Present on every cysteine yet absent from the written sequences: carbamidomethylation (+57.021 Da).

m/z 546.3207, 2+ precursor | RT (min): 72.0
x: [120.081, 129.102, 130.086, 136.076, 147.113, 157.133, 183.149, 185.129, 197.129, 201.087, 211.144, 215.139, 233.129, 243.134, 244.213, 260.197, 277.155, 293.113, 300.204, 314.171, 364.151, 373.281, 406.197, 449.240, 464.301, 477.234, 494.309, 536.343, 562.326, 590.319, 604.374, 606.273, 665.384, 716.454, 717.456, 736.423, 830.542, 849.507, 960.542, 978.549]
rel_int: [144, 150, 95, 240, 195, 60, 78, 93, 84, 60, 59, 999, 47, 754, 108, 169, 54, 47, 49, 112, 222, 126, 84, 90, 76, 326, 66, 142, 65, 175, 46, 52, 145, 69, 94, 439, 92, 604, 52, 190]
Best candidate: LEIAEYLIK, secure
Mods: none
Chemical formula: C52H86N10O15
Theoretical neutral mass: 1090.6274 Da
Intensity explained: 79%
Bonds covered: 8 of 8
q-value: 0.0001
From protein: phospholipase A2 (EHI_200740, C4M3X9)
Protein positions: 92-100
Protein's organism: Entamoeba histolytica
Explained peaks:
y1-H2O 129.102
y1-NH3 130.086
Y immonium 136.076
y1 147.113
internal IA-CO 157.133
internal IA 185.129
internal AE 201.087
a2 215.139
b2 243.134
y2 260.197
internal YL 277.155
internal EY 293.113
internal EIA 314.171
internal AEY 364.151
y3 373.281
internal EYL 406.197
internal IAEY 477.234
y4 536.343
y5 665.384
y6 736.423
y7 849.507
y8-H2O 960.542
y8 978.549

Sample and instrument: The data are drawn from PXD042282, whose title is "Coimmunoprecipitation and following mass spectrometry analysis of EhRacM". organism=Entamoeba histolytica HM-1:IMSS. Recorded for this sample: strain: HM-1:IMSS; material: trophozoites; genotype: HA-EhRacM overexpression; treatment: DSP crosslinking; medium: BIS medium; extract: anti-HA co-immunoprecipitation eluate. Proteolysis was carried out with trypsin. The instrument was Orbitrap Fusion Lumos.